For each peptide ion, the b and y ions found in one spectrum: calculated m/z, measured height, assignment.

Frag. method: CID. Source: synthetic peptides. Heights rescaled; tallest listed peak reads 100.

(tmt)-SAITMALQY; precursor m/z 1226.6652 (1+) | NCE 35
BEGIN PEAKS
388.239   7 b2
501.323   18 b3
602.371   25 b4
733.412   42 b5
804.449   98 b6
917.533   96 b7
1045.591   100 b8
END PEAKS

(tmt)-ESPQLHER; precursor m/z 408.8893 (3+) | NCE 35
BEGIN PEAKS
175.119   21 y1
221.114   35 y3^2
277.656   15 y4^2
304.162   32 y2
341.685   3 y5^2
359.213   9 b1
390.212   100 y6^2
433.728   4 y7^2
441.220   85 y3
446.245   39 b2
461.253   13 b6^2
525.775   17 b7^2
543.298   7 b3
554.305   49 y4
671.356   19 b4
682.363   5 y5
784.440   7 b5
END PEAKS

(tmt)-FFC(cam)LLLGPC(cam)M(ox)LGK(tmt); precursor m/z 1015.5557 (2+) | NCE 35
BEGIN PEAKS
376.276   4 y1
377.239   5 b1
433.297   8 y2
524.307   8 b2
546.381   4 y3
684.338   21 b3
693.417   1 y4
797.422   44 b4
853.447   1 y5
910.506   100 b5
950.500   22 y6
1023.590   93 b6
1080.611   47 b7
1120.606   29 y8
1233.690   14 y9
1337.695   3 b9
1346.774   5 y10
1484.730   1 b10
1506.804   5 y11
1597.814   3 b11
1653.873   5 y12
1654.836   3 b12
END PEAKS